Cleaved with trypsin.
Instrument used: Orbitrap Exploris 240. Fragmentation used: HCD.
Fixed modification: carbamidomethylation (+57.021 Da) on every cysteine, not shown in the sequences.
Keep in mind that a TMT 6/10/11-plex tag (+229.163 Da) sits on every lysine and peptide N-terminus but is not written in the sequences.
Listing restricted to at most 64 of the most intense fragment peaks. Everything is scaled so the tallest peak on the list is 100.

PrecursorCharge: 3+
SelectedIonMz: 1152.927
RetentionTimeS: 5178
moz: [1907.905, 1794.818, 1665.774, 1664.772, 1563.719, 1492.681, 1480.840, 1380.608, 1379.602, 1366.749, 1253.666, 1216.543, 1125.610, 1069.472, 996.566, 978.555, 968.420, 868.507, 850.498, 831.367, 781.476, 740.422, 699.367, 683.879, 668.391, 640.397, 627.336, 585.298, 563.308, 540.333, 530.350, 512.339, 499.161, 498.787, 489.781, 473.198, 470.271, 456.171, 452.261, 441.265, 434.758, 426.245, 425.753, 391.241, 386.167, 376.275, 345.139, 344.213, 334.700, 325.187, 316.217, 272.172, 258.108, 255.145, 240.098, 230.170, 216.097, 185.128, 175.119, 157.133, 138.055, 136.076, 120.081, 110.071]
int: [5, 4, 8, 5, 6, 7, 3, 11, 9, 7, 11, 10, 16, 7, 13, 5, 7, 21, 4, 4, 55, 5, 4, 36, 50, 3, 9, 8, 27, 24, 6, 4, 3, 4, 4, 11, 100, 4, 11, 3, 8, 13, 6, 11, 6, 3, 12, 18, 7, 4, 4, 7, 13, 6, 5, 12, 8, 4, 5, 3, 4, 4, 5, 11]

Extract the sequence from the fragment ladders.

In neutral form, the 3+ precursor at m/z 1152.927 has a mass of 3455.759 Da.

The y ions, taken from the C-terminus, build up from water plus a proton (19.018):
y1 175.119: +156.101 = R
y2 272.172: +97.053 = P
y4 470.271: +198.099 = a gap that fits P + T (order open)
y5 585.298: +115.027 = D
y7 831.367: +246.069 = a gap that fits D + M (order open)
y8 968.420: +137.053 = H
y9 1069.472: +101.052 = T
y10 1216.543: +147.071 = F
y11 1379.602: +163.059 = Y
y12 1492.681: +113.079 = L/I
y13 1563.719: +71.038 = A
y14 1664.772: +101.053 = T
Difference between MH+ and the last y ion: 1791.99 = unidentified residues

b ladder as read from the N-terminus, with a proton (1.007) as the base:
b1 344.213: +343.206 = N with the terminal +229.16
b2 441.265: +97.052 = P
b3 540.333: +99.068 = V
b4 668.391: +128.058 = Q
b5 781.476: +113.085 = L/I
b6 868.507: +87.031 = S
b7 996.566: +128.059 = Q
b8 1125.610: +129.044 = E
b9 1253.666: +128.056 = Q
b10 1366.749: +113.083 = L/I

Given the precursor mass, the b ion at 1366.749 and the y ion at 1664.772 break bonds that are 426.25 apart: unidentified residues

These singly charged ions give only part of the sequence: NPVQLSQEQL{426.25}TALYFTH{246.069}D{198.099}PR. L is written for L/I.

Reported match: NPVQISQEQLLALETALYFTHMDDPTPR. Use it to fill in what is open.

426.25 Da is LALE, whose residues add up to 426.248.
246.069 Da is MD, whose residues add up to 246.067.
198.099 Da is PT, whose residues add up to 198.100.
Whole peptide: calculated 3455.760 Da, measured 3455.759.

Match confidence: 99%
Ion assignments: y1 (175.119); y2 (272.172); y4 (470.271); y5 (585.298); y7 (831.367); y8 (968.420); y9 (1069.472); y10 (1216.543); y11 (1379.602); y12 (1492.681); y13 (1563.719); y14 (1664.772); b1 (344.213); b2 (441.265); b3 (540.333); b4 (668.391); b5 (781.476); b6 (868.507); b7 (996.566); b8 (1125.610); b9 (1253.666); b10 (1366.749); y2-NH3 (255.145); y4-H2O (452.261); b6-H2O (850.498); b7-H2O (978.555); a1 (316.217); a3 (512.339); a4 (640.397); internal-LA-CO (157.133); internal-LA (185.128); internal-SQ (216.097); internal-QE-H2O (240.098); internal-QE (258.108); internal-PVQ (325.187); internal-SQE (345.139); internal-QEQ (386.167); internal-SQEQ (473.198); internal-HMDD (499.161); H immonium (110.071); F immonium (120.081); Y immonium (136.076); whole tag (230.170); y11 isotope (1380.608); y14 isotope (1665.774)